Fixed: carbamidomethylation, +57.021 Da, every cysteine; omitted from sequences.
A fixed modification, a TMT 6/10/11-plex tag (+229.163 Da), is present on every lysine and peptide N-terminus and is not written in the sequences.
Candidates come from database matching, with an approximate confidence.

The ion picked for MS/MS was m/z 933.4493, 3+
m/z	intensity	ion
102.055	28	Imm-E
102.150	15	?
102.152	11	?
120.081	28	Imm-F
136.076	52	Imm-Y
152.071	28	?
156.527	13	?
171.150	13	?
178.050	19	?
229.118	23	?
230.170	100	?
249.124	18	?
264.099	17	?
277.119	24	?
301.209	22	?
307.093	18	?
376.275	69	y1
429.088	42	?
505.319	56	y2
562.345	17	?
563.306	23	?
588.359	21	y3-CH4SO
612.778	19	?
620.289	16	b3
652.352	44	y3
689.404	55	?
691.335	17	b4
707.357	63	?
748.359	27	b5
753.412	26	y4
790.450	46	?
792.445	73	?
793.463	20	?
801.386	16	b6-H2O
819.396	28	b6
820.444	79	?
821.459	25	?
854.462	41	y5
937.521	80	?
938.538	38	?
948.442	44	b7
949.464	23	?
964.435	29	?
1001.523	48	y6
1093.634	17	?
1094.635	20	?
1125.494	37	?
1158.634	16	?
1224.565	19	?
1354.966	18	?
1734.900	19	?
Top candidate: W(+31.99)GDAGAEYVVESTGNFTTM(+15.99)EK
Estimated probability: 85%
Other candidates: anything else (15%)
Modifications: dioxidation on W1 and oxidation on M19
Chemical formula: C116[13C]8H186N26[15N]2O43S
Monoisotopic mass: 2797.3158 Da
Mass error: +3.7 ppm
Intensity explained: 34%
Bonds covered: 11 of 20
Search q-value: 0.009
Taxon: Rattus norvegicus
Stretches of unproven order: W1-D3, Y8-N15

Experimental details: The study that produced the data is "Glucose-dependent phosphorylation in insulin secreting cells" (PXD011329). Sample origin: Rattus norvegicus. Proteolysis: trypsin. These spectra were measured on LTQ Orbitrap Elite.